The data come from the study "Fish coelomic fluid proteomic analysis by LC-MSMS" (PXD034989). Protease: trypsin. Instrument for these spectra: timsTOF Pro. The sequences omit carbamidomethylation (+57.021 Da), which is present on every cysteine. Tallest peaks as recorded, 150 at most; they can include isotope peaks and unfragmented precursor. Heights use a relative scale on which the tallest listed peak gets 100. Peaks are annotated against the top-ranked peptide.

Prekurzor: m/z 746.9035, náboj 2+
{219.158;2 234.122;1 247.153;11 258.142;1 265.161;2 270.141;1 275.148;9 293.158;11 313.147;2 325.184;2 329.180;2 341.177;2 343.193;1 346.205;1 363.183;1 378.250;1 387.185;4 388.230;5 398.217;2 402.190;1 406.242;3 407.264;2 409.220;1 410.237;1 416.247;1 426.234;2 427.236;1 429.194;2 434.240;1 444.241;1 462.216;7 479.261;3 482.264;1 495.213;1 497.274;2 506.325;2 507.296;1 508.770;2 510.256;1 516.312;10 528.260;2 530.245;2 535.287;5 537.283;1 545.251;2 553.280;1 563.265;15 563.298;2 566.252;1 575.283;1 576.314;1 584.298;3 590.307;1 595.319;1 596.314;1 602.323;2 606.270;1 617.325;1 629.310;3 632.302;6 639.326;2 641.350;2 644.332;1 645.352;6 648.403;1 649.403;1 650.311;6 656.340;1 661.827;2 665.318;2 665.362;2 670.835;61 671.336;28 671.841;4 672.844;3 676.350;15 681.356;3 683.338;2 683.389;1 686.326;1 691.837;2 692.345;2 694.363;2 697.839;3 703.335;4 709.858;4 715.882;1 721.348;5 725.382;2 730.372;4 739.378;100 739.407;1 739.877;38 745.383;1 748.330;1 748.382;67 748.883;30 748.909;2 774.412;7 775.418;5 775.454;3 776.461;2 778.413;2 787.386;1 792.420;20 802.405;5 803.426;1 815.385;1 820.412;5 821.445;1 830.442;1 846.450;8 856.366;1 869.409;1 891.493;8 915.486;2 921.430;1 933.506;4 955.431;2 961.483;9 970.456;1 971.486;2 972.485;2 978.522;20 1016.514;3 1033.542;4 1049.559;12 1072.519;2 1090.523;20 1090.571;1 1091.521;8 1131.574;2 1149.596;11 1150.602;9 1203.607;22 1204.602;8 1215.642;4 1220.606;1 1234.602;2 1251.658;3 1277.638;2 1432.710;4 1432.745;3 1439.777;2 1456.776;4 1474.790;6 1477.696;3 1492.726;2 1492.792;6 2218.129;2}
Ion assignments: 346.205 = y3, 516.312 = y5, 645.352 = y6, 792.420 = y7, 891.493 = y8, 978.522 = y9, 1049.559 = y10, 1251.658 = y12, 343.193 = b4, 444.241 = b5, 602.323 = b7, 329.180 = y3-NH3, 774.412 = y7-H2O, 961.483 = y9-NH3, 617.325 = y12-H2O^2+, 681.356 = y14-H2O^2+, 325.184 = b4-H2O, 426.234 = b5-H2O, 497.274 = b6-H2O, 584.298 = b7-H2O, 830.442 = b9-H2O, 1016.514 = b11-H2O, 416.247 = a5, 1492.792 = precursor, 775.418 = y7-H2O isotope
ID: LGATTASVFEGLQAK, probability 99%
Chemical formula: C66H109N17O22
Mass error: -0.6 ppm
Source protein: Apolipoprotein B (apobb.1, A0A8C9X489)
Protein positions: 3042-3056
Measured neutral mass: 1491.792 Da
Order taken from the database: L1-A3, G11-L12, Q13-K15